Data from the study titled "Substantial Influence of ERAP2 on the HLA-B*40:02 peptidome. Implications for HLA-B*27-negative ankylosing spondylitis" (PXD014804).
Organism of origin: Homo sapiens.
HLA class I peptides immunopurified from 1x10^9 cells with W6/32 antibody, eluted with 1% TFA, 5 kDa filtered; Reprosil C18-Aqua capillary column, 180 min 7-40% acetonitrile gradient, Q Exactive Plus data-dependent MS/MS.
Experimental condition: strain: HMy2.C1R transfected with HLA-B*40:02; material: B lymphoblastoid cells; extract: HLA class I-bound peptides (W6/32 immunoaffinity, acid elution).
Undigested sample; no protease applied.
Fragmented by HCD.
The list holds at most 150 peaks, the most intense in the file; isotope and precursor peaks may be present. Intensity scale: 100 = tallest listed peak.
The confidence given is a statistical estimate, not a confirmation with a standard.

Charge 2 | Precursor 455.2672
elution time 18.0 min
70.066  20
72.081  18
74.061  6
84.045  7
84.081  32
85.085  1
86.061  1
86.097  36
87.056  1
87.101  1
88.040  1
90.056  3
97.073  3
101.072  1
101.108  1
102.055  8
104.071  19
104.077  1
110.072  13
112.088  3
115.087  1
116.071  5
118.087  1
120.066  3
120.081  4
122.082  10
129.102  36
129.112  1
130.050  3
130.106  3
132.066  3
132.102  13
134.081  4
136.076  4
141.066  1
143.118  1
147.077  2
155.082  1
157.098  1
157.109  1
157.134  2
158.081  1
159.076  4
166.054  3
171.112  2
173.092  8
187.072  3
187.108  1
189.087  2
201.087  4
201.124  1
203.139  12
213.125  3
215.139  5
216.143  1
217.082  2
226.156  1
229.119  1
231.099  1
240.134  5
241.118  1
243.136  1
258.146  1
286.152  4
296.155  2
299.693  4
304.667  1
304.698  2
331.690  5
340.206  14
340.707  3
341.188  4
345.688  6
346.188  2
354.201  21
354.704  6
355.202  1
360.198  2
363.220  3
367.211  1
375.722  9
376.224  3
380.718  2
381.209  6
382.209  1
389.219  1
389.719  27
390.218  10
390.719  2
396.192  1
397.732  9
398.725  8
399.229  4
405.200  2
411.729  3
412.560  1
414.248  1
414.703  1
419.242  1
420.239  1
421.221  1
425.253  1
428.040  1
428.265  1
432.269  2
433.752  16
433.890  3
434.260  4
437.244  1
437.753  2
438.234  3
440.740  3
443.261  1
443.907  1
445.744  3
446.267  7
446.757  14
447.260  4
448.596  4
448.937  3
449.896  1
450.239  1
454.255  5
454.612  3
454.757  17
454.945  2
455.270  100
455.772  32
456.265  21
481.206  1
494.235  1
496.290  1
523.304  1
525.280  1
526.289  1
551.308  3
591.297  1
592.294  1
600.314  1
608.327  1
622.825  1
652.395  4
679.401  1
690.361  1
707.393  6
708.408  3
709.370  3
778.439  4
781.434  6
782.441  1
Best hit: KERHGVAI 99%
Modifications: none; Precursor error: +0.7 ppm; Matched intensity: 52%; Bonds covered: 7 of 7; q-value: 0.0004; Species: Homo sapiens
What each peak is: y(1) 132.102 | y(2) 203.139 | y(5) 496.290 | y(6) 652.395 | y(7) 781.434 | b(2) 258.146 | b(3) 414.248 | b(4) 551.308 | b(5) 608.327 | b(5)²⁺ 304.667 | b(6) 707.393 | b(6)²⁺ 354.201 | b(7) 778.439 | b(7)²⁺ 389.719 | b(2)-H2O 240.134 | b(2)-NH3 241.118 | b(5)-NH3 591.297 | b(5)-NH3²⁺ 296.155 | b(6)-NH3 690.361 | b(6)-NH3²⁺ 345.688 | b(7)-H2O²⁺ 380.718 | b(7)-NH3²⁺ 381.209 | a(1) 101.108 | a(6) 679.401 | precursor-H2O²⁺ 446.267 | precursor-NH3²⁺ 446.757 | precursor²⁺ 455.270 | imm. V 72.081 | imm. E-H2O 84.045 | imm. K-NH3 84.081 | imm. L/I 86.097 | imm. E 102.055 | imm. H 110.072 | imm. R-NH3 112.088 | imm. K-NH3 isotope 85.085 | imm. L/I isotope 87.101 | b(6)-NH3²⁺ isotope 346.188 | b(6)²⁺ isotope 354.704 | b(6)²⁺ 2nd isotope 355.202 | b(7)²⁺ isotope 390.218 | b(7)²⁺ 2nd isotope 390.719 | precursor-NH3²⁺ isotope 447.260 | precursor²⁺ isotope 455.772 | y(7) isotope 782.441